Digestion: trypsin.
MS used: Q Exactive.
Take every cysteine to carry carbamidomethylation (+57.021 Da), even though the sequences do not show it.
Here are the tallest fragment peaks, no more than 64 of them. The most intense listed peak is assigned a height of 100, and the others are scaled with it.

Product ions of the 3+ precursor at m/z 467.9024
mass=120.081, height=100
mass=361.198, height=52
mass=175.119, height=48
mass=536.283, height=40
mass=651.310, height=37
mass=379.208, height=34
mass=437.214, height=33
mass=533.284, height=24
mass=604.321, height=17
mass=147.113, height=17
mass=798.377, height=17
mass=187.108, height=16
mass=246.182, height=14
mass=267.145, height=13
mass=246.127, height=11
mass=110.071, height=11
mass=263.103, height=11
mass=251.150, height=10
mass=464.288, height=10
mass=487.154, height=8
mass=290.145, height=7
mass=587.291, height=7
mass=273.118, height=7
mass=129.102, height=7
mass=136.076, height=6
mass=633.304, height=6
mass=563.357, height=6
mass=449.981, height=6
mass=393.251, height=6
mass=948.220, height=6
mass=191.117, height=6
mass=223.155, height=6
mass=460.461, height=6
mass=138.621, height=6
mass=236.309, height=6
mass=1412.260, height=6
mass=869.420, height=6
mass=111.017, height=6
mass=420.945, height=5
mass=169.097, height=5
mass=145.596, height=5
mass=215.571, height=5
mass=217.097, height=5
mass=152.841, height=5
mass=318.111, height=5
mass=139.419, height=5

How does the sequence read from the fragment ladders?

The precursor's neutral mass is 1400.685 Da, given m/z 467.9024 and charge 3+.

y ions: C-terminus first, starting mass water plus a proton (19.018):
y1 175.119: +156.101 = R
y2 290.145: +115.026 = D
y3 437.214: +147.069 = F
y4 536.283: +99.069 = V
y5 651.310: +115.027 = D
y6 798.377: +147.067 = F
y7 869.420: +71.043 = A
End of the y ladder to MH+: 532.27 = an unassigned stretch

With a proton (1.007) as the starting point, the b ladder from the N-terminus reads:
b2 251.150: +250.143 = a gap that may be H + L/I (this step gives no order)
b3 379.208: +128.058 = Q
b5 533.284: +154.076 = a gap that may be G + P (this step gives no order)
b6 604.321: +71.037 = A

The steps fix [250.143 Da]Q[154.076 Da]AFDVFDR, where a mass stands for residues that they leave open.

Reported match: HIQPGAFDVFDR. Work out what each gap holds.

250.143 Da is HI, whose residues add up to 250.143.
154.076 Da is PG, whose residues add up to 154.074.
Total: 1400.684 Da calculated, 1400.685 Da from the precursor.

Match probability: 0.99
Identified fragments: 175.12 is y1 +R, 290.15 is y2 +D, 437.21 is y3 +F, 536.28 is y4 +V, 651.31 is y5 +D, 798.38 is y6 +F, 869.42 is y7 +A, 251.15 is b2 +HI, 379.21 is b3 +Q, 533.28 is b5 +PG, 267.15 is b5++, 604.32 is b6 +A, 273.12 is y2-NH3, 633.30 is y5-H2O, 361.20 is b3-H2O, 587.29 is b6-NH3, 223.16 is a2, 263.10 is int FD, 110.07 is H immonium, 120.08 is F immonium